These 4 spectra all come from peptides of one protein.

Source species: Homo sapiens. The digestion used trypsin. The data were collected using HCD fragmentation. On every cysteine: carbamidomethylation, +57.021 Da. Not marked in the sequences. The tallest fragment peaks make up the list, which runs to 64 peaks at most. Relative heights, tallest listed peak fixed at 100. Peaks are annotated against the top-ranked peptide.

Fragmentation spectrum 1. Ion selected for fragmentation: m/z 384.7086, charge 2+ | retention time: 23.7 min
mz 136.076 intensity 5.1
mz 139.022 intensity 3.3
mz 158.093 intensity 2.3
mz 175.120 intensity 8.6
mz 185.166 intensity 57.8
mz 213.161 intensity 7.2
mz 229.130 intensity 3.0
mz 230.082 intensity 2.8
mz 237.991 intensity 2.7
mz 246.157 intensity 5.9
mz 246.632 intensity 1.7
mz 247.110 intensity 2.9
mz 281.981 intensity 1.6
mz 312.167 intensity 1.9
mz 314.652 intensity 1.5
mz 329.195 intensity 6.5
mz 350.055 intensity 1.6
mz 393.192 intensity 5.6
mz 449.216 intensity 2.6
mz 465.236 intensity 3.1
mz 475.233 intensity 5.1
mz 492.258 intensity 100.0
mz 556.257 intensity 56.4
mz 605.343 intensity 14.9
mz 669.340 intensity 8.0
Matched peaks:
175.120 → y1
246.157 → y2
393.192 → y3
556.257 → y4
669.340 → y5
213.161 → b2
158.093 → y1-NH3
229.130 → y2-NH3
329.195 → y3-CH4SO
492.258 → y4-CH4SO
605.343 → y5-CH4SO
185.166 → a2
136.076 → immonium Y
Top hit: VIYM[+15.9949]AR
P(correct): 99%

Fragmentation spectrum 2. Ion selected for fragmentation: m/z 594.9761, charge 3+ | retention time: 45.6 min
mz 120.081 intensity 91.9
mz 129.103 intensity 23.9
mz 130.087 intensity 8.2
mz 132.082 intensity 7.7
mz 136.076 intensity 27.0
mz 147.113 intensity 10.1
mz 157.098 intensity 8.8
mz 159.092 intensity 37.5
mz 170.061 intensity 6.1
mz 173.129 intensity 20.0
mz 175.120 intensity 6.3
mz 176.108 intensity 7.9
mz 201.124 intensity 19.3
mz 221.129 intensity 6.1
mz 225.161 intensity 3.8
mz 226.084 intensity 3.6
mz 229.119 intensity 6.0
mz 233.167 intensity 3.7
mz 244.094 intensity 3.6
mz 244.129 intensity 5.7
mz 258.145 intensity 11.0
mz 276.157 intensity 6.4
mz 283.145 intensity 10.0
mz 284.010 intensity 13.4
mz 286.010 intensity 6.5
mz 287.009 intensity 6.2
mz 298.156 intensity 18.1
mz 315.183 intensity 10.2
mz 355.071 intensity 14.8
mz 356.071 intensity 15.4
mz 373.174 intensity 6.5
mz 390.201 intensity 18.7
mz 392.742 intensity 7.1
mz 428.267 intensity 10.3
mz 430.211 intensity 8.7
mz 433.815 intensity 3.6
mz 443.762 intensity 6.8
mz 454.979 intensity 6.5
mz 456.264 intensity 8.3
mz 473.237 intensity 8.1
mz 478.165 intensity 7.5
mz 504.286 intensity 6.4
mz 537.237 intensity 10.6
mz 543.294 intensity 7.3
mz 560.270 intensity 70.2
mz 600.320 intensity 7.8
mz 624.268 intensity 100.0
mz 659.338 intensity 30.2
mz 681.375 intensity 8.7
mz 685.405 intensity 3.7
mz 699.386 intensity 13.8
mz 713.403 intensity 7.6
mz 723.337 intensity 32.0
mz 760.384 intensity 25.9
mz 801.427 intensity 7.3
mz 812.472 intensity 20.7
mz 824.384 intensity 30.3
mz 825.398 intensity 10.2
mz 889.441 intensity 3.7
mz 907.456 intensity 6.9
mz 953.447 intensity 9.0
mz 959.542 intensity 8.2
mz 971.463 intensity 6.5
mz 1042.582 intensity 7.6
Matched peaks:
147.113 → y1
276.157 → y2
390.201 → y3
537.237 → y4
624.268 → y5
723.337 → y6
824.384 → y7
971.463 → y8
157.098 → b2
456.264 → b4
699.386 → b6
812.472 → b7
959.542 → b8
130.087 → y1-NH3
258.145 → y2-H2O
373.174 → y3-NH3
473.237 → y4-CH4SO
560.270 → y5-CH4SO
659.338 → y6-CH4SO
760.384 → y7-CH4SO
907.456 → y8-CH4SO
953.447 → y8-H2O
681.375 → b6-H2O
1042.582 → b9-H2O
129.103 → a2
428.267 → a4
173.129 → int(TV-CO)
201.124 → int(TV)
226.084 → int(NE-H2O)
229.119 → int(DI)
244.094 → int(NE)
244.129 → int(KD)
315.183 → int(WK)
430.211 → int(WKD)
478.165 → int(SM[+15.9949]NE)
504.286 → int(KDIF)
543.294 → int(LWKD)
120.081 → immonium F
159.092 → immonium W
Top hit: VGLWKDIFTVSM[+15.9949]NEK
P(correct): 99%

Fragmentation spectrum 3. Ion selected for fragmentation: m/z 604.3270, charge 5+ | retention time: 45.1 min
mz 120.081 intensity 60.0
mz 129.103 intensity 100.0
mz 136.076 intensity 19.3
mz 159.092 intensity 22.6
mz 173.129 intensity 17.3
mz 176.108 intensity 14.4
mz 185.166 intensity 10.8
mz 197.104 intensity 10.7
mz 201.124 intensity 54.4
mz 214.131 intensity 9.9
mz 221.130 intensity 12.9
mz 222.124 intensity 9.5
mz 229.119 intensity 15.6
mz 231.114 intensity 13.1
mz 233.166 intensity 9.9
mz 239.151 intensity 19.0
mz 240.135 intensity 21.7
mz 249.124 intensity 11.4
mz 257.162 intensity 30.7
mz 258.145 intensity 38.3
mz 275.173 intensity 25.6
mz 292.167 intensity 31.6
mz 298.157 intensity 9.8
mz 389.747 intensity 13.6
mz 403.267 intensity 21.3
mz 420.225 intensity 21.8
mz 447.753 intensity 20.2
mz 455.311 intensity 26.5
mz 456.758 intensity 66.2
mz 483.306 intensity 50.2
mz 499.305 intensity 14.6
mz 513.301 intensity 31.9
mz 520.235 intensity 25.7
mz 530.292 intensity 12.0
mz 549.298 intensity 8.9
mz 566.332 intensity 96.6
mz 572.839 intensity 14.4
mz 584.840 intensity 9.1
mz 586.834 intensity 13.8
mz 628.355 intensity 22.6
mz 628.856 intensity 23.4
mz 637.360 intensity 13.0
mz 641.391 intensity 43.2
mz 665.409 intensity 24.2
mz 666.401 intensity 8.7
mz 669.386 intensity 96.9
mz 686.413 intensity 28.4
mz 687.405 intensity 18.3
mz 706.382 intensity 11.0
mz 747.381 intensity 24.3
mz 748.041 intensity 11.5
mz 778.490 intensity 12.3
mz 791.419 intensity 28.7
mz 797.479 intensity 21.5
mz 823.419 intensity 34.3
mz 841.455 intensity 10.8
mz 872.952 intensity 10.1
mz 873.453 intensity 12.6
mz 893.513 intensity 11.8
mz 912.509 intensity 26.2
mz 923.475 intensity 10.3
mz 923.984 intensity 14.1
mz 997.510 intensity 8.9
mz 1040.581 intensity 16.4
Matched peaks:
275.173 → y2
403.267 → y3
566.332 → y4
665.409 → y5
778.490 → y6
389.747 → y6++
893.513 → y7
1040.581 → y8
584.840 → y9++
706.382 → y11++
823.419 → y13++
872.952 → y14++
923.475 → y15++
214.131 → b2
483.306 → b5
669.386 → b6
797.479 → b7
912.509 → b8
456.758 → b8++
513.301 → b9++
586.834 → b10++
637.360 → b11++
747.381 → b19+++
129.103 → y1-H2O
257.162 → y2-H2O
258.145 → y2-NH3
791.419 → y13-CH4SO++
197.104 → b2-NH3
447.753 → b8-H2O++
628.355 → b11-H2O++
455.311 → a5
641.391 → a6
173.129 → int(TV-CO)
201.124 → int(TV)
221.130 → int(FT-CO)
229.119 → int(DI)
231.114 → int(FT-H2O)
249.124 → int(FT)
292.167 → int(YK)
420.225 → int(YKQ)
120.081 → immonium F
136.076 → immonium Y
159.092 → immonium W
628.856 → b11-H2O++ isotope
873.453 → y14++ isotope
923.984 → y15++ isotope
Top hit: GRVGLWKDIFTVSM[+15.9949]NEKFDLVYKQK
P(correct): 99%

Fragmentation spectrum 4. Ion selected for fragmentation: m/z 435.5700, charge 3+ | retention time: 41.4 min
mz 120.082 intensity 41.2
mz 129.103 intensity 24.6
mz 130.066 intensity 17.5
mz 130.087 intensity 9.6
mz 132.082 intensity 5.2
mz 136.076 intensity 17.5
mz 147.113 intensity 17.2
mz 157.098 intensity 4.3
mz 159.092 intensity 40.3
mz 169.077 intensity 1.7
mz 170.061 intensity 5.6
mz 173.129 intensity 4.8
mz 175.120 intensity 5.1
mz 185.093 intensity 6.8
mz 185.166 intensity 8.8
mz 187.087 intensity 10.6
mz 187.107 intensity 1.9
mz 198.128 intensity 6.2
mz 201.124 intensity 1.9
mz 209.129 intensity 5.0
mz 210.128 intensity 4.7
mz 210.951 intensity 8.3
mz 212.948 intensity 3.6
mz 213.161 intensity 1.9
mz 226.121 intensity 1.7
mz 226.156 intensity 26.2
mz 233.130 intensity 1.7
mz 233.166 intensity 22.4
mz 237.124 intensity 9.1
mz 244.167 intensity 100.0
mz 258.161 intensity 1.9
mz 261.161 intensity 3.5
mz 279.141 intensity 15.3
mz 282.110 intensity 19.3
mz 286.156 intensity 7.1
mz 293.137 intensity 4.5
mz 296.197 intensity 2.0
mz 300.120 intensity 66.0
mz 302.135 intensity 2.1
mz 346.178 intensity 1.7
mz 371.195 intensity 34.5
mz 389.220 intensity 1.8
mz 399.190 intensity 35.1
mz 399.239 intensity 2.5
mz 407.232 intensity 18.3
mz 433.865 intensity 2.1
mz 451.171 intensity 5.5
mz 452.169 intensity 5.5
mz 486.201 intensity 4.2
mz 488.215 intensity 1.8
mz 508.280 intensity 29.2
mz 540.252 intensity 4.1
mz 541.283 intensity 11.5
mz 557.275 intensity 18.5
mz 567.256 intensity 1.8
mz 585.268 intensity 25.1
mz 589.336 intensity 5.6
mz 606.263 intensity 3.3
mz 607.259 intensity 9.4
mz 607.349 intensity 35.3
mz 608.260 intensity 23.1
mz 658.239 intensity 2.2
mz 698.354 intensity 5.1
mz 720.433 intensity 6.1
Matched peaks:
147.113 → y1
244.167 → y2
407.232 → y3
508.280 → y4
607.349 → y5
720.433 → y6
185.093 → b2
300.120 → b3
399.190 → b4
585.268 → b5
698.354 → b6
129.103 → y1-H2O
130.087 → y1-NH3
226.156 → y2-H2O
389.220 → y3-H2O
589.336 → y5-H2O
282.110 → b3-H2O
567.256 → b5-H2O
157.098 → a2
371.195 → a4
557.275 → a5
173.129 → int(VT-CO)
185.166 → int(IV-CO)
201.124 → int(VT)
213.161 → int(IV)
258.161 → int(VW-CO)
286.156 → int(VW)
302.135 → int(SDV)
399.239 → int(VWI)
488.215 → int(SDVW)
136.076 → immonium Y
159.092 → immonium W
Top hit: PSDVWIVTYPK
P(correct): 99%

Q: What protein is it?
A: Sulfotransferase 4A1 (SULT4A1, Q9BR01).

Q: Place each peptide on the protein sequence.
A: PSDVWIVTYPK (45-55), VIYMAR (128-133), GRVGLWKDIFTVSMNEKFDLVYKQK (248-272), VGLWKDIFTVSMNEK (250-264).

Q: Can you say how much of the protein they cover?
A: They cover 15% of the protein, 42 of its 284 residues.